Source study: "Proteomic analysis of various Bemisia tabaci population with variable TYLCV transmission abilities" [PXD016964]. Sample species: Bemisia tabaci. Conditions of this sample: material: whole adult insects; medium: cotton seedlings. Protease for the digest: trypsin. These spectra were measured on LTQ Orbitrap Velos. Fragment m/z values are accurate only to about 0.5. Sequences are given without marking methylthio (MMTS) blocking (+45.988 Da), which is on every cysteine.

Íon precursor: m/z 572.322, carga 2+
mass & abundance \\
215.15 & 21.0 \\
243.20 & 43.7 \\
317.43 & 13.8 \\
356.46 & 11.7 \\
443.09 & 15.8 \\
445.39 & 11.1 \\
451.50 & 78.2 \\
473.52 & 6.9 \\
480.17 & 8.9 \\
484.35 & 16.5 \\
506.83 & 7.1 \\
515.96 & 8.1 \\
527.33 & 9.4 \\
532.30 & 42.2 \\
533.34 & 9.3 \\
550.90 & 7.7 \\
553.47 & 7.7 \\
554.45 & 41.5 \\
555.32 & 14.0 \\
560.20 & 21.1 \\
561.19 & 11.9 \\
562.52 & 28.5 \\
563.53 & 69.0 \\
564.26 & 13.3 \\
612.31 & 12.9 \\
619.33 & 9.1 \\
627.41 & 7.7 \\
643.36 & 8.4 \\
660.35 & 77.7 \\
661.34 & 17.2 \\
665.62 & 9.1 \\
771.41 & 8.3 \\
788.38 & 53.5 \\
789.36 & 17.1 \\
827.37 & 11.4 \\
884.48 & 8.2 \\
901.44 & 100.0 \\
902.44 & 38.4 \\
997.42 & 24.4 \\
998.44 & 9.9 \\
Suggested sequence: LELQQSQGLK
Chance of being right: 99%
Molecular formula: C49H86N14O17 | Theoretical neutral mass: 1142.6295 Da | Bond coverage: 9 of 9 | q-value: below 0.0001 | Protein: Uncharacterized protein (BEMITA_LOCUS10834, A0A9P0AFZ0) | Residues: 691-700 | Precursor neutral mass: 1142.629 Da | Order not fixed by the main ion series: none
Ion assignments: a2 at 215.15, b2 at 243.20, y3 at 317.43, b3 at 356.46, y4 at 445.39, y8²⁺ at 451.50, b4 at 484.35, y9-H2O²⁺ at 506.83, y9²⁺ at 515.96, y5 at 532.30, y5 isotope at 533.34, p-H2O²⁺ at 563.53, b5 at 612.31, y6-NH3 at 643.36, y6 at 660.35, y6 isotope at 661.34, y7-NH3 at 771.41, y7 at 788.38, y7 isotope at 789.36, b7 at 827.37, b8 at 884.48, y8 at 901.44, y8 isotope at 902.44, b9 at 997.42, b9 isotope at 998.44